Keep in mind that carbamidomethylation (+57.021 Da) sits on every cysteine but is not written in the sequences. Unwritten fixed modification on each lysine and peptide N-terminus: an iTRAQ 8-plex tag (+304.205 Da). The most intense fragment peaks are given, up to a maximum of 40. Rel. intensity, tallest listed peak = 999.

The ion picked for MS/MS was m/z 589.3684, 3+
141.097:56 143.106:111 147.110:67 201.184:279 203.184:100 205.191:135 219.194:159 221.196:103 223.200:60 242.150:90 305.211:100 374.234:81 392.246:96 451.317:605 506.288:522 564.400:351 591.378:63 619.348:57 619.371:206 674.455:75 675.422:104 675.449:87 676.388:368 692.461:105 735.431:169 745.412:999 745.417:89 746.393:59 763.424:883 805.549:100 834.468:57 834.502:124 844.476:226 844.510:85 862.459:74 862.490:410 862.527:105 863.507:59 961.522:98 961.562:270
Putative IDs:
1) SNLGSVVLQLK (prob. 99%)
Theoretical neutral mass: 1765.0923 Da
Error: -5.0 ppm
Intensity explained: 75%
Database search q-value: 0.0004
Source protein: RNA helicase (DHX15, A0ABI7YXM1)
Position in protein: 597-607
Taxon: Felis catus
Stretches of unproven order: none
Fragment assignments: 451.317 -> y1, 564.400 -> y2, 692.461 -> y3, 805.549 -> y4, 392.246 -> b1, 506.288 -> b2, 619.371 -> b3, 676.388 -> b4, 763.424 -> b5, 862.490 -> b6, 961.562 -> b7, 674.455 -> y3-H2O, 745.412 -> b5-H2O, 746.393 -> b5-NH3, 844.476 -> b6-H2O, 591.378 -> a3, 735.431 -> a5, 834.502 -> a6, 242.150 -> internal LQ, 305.211 -> cleaved tag

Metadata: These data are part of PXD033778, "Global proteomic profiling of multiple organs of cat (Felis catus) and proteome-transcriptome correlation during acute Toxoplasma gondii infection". Species of origin: Felis catus. The protease here was trypsin. Spectra from TripleTOF 5600.